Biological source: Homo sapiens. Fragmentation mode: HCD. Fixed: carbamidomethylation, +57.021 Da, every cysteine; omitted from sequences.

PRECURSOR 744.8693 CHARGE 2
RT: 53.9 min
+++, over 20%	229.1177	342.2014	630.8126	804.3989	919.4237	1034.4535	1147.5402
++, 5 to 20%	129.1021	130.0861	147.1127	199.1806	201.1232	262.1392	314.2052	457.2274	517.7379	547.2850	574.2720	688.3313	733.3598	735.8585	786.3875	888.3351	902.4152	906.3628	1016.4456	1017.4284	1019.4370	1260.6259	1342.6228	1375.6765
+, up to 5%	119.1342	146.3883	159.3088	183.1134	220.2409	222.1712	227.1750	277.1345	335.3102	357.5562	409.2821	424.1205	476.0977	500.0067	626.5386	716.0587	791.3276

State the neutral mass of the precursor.
Neutral mass: 1487.724 Da; formula: (m/z − 1.00728) × 2.

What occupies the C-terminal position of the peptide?
Lysine, i.e. K.

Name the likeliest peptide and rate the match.
LDLIDDAWREDK - 0.99

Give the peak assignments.
y1 +K 147.1127, y2 +D 262.1392, y4 +RE 547.2850, y5 +W 733.3598, y6 +A 804.3989, y7 +D 919.4237, y8 +D 1034.4535, y8^2 517.7379, y9 +I 1147.5402, y9^2 574.2720, y10 +L 1260.6259, y10^2 630.8126, y11^2 +D 688.3313, b2 +LD 229.1177, b3 +L 342.2014, b11 1342.6228, y1-H2O 129.1021, y1-NH3 130.0861, y6-H2O 786.3875, y8-H2O 1016.4456, y8-NH3 1017.4284, a2 201.1232, a3 314.2052, precursor-H2O^2 735.8585, LI-CO internal 199.1806, LI internal 227.1750, DLID internal 457.2274

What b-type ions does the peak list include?
b2, b3 and b11.

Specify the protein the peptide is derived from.
Anaphase-promoting complex subunit 13 (ANAPC13, Q9BS18), residues 12 to 23.

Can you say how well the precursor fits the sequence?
-1.1 ppm, based on a calculated m/z of 744.8701.